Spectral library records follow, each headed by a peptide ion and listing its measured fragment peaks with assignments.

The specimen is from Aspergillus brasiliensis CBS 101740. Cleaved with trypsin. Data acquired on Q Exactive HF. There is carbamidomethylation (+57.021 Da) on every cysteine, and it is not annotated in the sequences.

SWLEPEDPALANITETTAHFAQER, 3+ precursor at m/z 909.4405
Mz=187.087 | I=0.125
Mz=215.139 | I=0.091 | id=internal-IT
Mz=227.102 | I=0.081 | id=internal-EP
Mz=243.134 | I=0.141 | id=internal-LE
Mz=246.125 | I=0.360 | id=a(2)
Mz=265.117 | I=0.046
Mz=270.144 | I=0.065
Mz=274.119 | I=1.000 | id=b(2)
Mz=284.124 | I=0.057 | id=internal-DPA
Mz=312.158 | I=0.052
Mz=314.171 | I=0.045
Mz=342.129 | I=0.269 | id=internal-PED
Mz=353.218 | I=0.055 | id=internal-PALA
Mz=378.203 | I=0.046
Mz=387.202 | I=0.309 | id=b(3)
Mz=425.235 | I=0.045
Mz=432.223 | I=0.049 | id=y(3)
Mz=453.162 | I=0.056
Mz=467.259 | I=0.057 | id=internal-PALAN
Mz=503.256 | I=0.089 | id=y(4)
Mz=510.219 | I=0.102 | id=internal-PEDPA
Mz=516.247 | I=0.071 | id=b(4)
Mz=523.286 | I=0.066
Mz=580.343 | I=0.080 | id=internal-PALANI
Mz=623.303 | I=0.074 | id=internal-PEDPAL
Mz=650.324 | I=0.075 | id=y(5)
Mz=679.307 | I=0.045
Mz=694.342 | I=0.049
Mz=719.407 | I=0.119
Mz=734.326 | I=0.045
Mz=738.034 | I=0.066
Mz=759.376 | I=0.062 | id=y(13) 2+
Mz=787.384 | I=0.132 | id=y(6)
Mz=794.881 | I=0.059 | id=y(14) 2+
Mz=795.394 | I=0.088
Mz=808.385 | I=0.060
Mz=834.418 | I=0.052
Mz=858.422 | I=0.076 | id=y(7)
Mz=866.206 | I=0.045
Mz=935.475 | I=0.389 | id=y(17) 2+
Mz=959.461 | I=0.073 | id=y(8)
Mz=980.460 | I=0.046
Mz=992.978 | I=0.123 | id=y(18) 2+
Mz=993.499 | I=0.048
Mz=1004.511 | I=0.061
Mz=1005.520 | I=0.065
Mz=1038.538 | I=0.111
Mz=1060.517 | I=0.144 | id=y(9)
Mz=1097.516 | I=0.075 | id=y(20)-NH3 2+
Mz=1098.499 | I=0.044
Mz=1106.040 | I=0.372 | id=y(20) 2+
Mz=1134.577 | I=0.054
Mz=1189.548 | I=0.127 | id=y(10)
Mz=1260.918 | I=0.045
Mz=1290.608 | I=0.428 | id=y(11)
Mz=1292.634 | I=0.058
Mz=1326.683 | I=0.054
Mz=1403.683 | I=0.108 | id=y(12)
Mz=1404.655 | I=0.057
Mz=1517.739 | I=0.180 | id=y(13)
Mz=1588.779 | I=0.262 | id=y(14)
Mz=1589.760 | I=0.172
Mz=1701.838 | I=0.088 | id=y(15)
Mz=1869.969 | I=0.088 | id=y(17)
Chance of being right: 0.99

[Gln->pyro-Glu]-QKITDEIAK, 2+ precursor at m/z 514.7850
Mz=72.081 | I=0.191
Mz=81.184 | I=0.084
Mz=82.723 | I=0.072
Mz=84.045 | I=0.101 | id=a(1)
Mz=84.081 | I=0.323 | id=K-NH3 immonium
Mz=86.097 | I=0.925 | id=L/I immonium
Mz=86.252 | I=0.096
Mz=107.743 | I=0.104
Mz=120.080 | I=0.153
Mz=121.631 | I=0.095
Mz=129.102 | I=1.000 | id=y(1)-H2O
Mz=130.086 | I=0.163 | id=y(1)-NH3
Mz=136.075 | I=0.100
Mz=147.112 | I=0.296 | id=y(1)
Mz=175.119 | I=0.149
Mz=187.145 | I=0.077
Mz=199.182 | I=0.078
Mz=214.109 | I=0.126
Mz=216.236 | I=0.087
Mz=218.150 | I=0.314 | id=y(2)
Mz=240.134 | I=0.528 | id=b(2)
Mz=254.741 | I=0.089
Mz=306.074 | I=0.072
Mz=322.186 | I=0.074
Mz=325.222 | I=0.105 | id=a(3)
Mz=346.124 | I=0.152 | id=internal-TDE
Mz=353.218 | I=0.228 | id=b(3)
Mz=439.217 | I=0.076
Mz=460.274 | I=0.089 | id=y(4)
Mz=619.142 | I=0.080
Mz=676.348 | I=0.380 | id=y(6)
Mz=677.698 | I=0.073
Mz=760.713 | I=0.070
Mz=789.429 | I=0.165 | id=y(7)
Chance of being right: 0.99

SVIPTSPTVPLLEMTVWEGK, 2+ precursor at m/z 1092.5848
Mz=159.113 | I=0.127 | id=a(2)
Mz=171.077 | I=0.045
Mz=171.112 | I=0.063 | id=internal-PT-CO
Mz=181.097 | I=0.157 | id=internal-PT-H2O
Mz=185.092 | I=0.027 | id=internal-SP
Mz=187.107 | I=0.288 | id=b(2)
Mz=199.107 | I=0.096 | id=internal-PT
Mz=204.134 | I=0.070 | id=y(2)
Mz=211.143 | I=0.042 | id=internal-IP
Mz=216.134 | I=0.031
Mz=250.119 | I=0.073
Mz=268.129 | I=0.440 | id=internal-PTS-H2O
Mz=280.166 | I=0.088 | id=internal-PTV-H2O
Mz=286.141 | I=0.158 | id=internal-PTS
Mz=298.176 | I=0.044 | id=internal-PTV
Mz=300.192 | I=0.078 | id=b(3)
Mz=302.569 | I=0.051
Mz=349.186 | I=0.042
Mz=357.213 | I=0.036
Mz=367.197 | I=0.092
Mz=385.207 | I=0.044 | id=internal-SPTV
Mz=418.207 | I=0.029
Mz=453.270 | I=0.062 | id=internal-PLLE
Mz=454.230 | I=0.038
Mz=466.229 | I=0.085
Mz=472.237 | I=0.052
Mz=484.237 | I=0.038 | id=internal-PTSPT
Mz=519.256 | I=0.177 | id=y(4)
Mz=537.297 | I=0.039
Mz=547.285 | I=0.071
Mz=549.300 | I=0.032
Mz=555.318 | I=0.061
Mz=565.303 | I=0.139
Mz=566.296 | I=0.036
Mz=583.312 | I=0.159
Mz=584.309 | I=0.074 | id=internal-PLLEM
Mz=618.323 | I=0.039 | id=y(5)
Mz=635.376 | I=0.040
Mz=651.840 | I=0.051 | id=y(11) 2+
Mz=667.347 | I=0.045
Mz=685.362 | I=0.036 | id=internal-PLLEMT
Mz=715.303 | I=0.026
Mz=719.369 | I=0.060 | id=y(6)
Mz=766.416 | I=0.110
Mz=784.419 | I=0.053
Mz=800.420 | I=0.037 | id=y(14) 2+
Mz=834.948 | I=0.029
Mz=850.411 | I=0.065 | id=y(7)
Mz=942.995 | I=0.083 | id=y(17) 2+
Mz=970.505 | I=0.033
Mz=979.453 | I=0.078 | id=y(8)
Mz=1000.035 | I=0.033
Mz=1099.542 | I=0.048
Mz=1154.568 | I=0.029
Mz=1205.639 | I=0.037
Mz=1218.766 | I=0.035
Mz=1302.675 | I=1.000 | id=y(11)
Mz=1303.369 | I=0.041
Mz=1305.779 | I=0.029
Mz=1348.751 | I=0.038
Mz=1401.734 | I=0.053 | id=y(12)
Mz=1599.844 | I=0.339 | id=y(14)
Mz=1686.872 | I=0.099 | id=y(15)
Mz=1884.990 | I=0.140 | id=y(17)
Chance of being right: 0.99